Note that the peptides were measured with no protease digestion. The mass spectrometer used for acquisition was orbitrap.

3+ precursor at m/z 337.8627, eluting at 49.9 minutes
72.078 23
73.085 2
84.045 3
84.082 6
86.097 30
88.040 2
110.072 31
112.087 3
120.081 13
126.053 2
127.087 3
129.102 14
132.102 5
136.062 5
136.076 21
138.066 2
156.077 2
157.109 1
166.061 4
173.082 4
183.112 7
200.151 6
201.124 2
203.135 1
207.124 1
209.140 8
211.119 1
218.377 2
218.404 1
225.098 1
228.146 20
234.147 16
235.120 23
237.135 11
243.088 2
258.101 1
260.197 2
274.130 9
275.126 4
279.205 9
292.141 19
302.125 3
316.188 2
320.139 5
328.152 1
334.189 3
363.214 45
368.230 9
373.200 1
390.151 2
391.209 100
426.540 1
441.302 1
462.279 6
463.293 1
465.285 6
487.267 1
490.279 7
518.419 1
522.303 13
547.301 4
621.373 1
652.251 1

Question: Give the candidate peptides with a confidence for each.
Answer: RAYVGPHVL, 99%

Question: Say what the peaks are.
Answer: 86.097 is immonium L/I, 110.072 is immonium H, 112.087 is immonium R-17, 132.102 is y1, 136.076 is immonium Y, 200.151 is a2, 207.124 is int. PH-28, 209.140 is int. HV-28, 211.119 is b2-17, 228.146 is b2, 235.120 is int. PH, 237.135 is int. HV, 292.141 is int. GPH, 334.189 is int. PHV, 363.214 is a3, 368.230 is y3, 373.200 is b3-18, 391.209 is b3, 465.285 is y4, 490.279 is b4, 522.303 is y5, 547.301 is b5, 621.373 is y6

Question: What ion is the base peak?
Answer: The m/z 391.209 peak is b3, meaning the first 3 residues (RAY), charge 1+.

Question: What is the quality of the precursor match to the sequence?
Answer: The calculated value is m/z 337.8627, and the resulting error is +0.1 ppm.

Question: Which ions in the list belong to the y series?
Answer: y1, y3, y4, y5 and y6.